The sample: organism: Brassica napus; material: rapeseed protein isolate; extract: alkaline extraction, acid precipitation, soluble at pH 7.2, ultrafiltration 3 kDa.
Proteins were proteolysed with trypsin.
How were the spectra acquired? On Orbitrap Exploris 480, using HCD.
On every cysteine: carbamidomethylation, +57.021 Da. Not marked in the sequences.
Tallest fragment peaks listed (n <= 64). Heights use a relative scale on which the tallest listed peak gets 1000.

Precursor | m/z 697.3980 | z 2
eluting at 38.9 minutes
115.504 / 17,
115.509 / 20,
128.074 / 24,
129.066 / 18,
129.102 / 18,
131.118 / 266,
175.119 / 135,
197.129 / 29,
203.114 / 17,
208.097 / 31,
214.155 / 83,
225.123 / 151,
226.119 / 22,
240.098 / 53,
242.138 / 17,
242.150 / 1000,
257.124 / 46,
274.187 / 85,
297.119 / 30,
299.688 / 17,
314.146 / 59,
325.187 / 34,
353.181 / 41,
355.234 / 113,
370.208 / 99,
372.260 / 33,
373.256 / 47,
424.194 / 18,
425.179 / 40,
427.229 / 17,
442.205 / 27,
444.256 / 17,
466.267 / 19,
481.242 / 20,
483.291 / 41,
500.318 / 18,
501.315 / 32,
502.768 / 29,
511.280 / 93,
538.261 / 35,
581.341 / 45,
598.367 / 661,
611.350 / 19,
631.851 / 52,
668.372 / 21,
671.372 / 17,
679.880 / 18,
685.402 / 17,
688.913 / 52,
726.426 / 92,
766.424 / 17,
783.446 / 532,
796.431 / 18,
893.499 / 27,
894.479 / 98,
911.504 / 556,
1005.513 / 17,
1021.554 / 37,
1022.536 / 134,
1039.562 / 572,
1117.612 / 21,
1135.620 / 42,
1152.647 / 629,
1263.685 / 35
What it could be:
* LQIQQGQPQVVR	very strong, 99%
Molecular formula: C60H104N20O18; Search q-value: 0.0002; Source protein: (rape) hypothetical protein (BnaA03g48460D, A0A078I987); Residues: 128-139; Order not shown by the fragments: L1-Q2
Assigned peaks:
115.504 / 17 ?,
115.509 / 20 ?,
128.074 / 24 ?,
129.066 / 18 ?,
129.102 / 18 ?,
131.118 / 266 ?,
175.119 / 135 y1,
197.129 / 29 ?,
203.114 / 17 ?,
208.097 / 31 ?,
214.155 / 83 a2,
225.123 / 151 b2-NH3,
226.119 / 22 QP internal,
240.098 / 53 ?,
242.138 / 17 ?,
242.150 / 1000 b2,
257.124 / 46 QQ internal,
274.187 / 85 y2,
297.119 / 30 ?,
299.688 / 17 ?,
314.146 / 59 QQG internal,
325.187 / 34 PQV internal,
353.181 / 41 ?,
355.234 / 113 b3,
370.208 / 99 QIQ internal,
372.260 / 33 ?,
373.256 / 47 y3,
424.194 / 18 ?,
425.179 / 40 ?,
427.229 / 17 IQQG internal,
442.205 / 27 QQGQ internal,
444.256 / 17 ?,
466.267 / 19 b4-NH3,
481.242 / 20 ?,
483.291 / 41 b4,
500.318 / 18 ?,
501.315 / 32 y4,
502.768 / 29 ?,
511.280 / 93 ?,
538.261 / 35 ?,
581.341 / 45 y5-NH3,
598.367 / 661 y5,
611.350 / 19 b5,
631.851 / 52 ?,
668.372 / 21 b6,
671.372 / 17 ?,
679.880 / 18 ?,
685.402 / 17 ?,
688.913 / 52 ?,
726.426 / 92 y6,
766.424 / 17 y7-NH3,
783.446 / 532 y7,
796.431 / 18 b7,
893.499 / 27 ?,
894.479 / 98 y8-NH3,
911.504 / 556 y8,
1005.513 / 17 ?,
1021.554 / 37 ?,
1022.536 / 134 y9-NH3,
1039.562 / 572 y9,
1117.612 / 21 ?,
1135.620 / 42 y10-NH3,
1152.647 / 629 y10,
1263.685 / 35 y11-NH3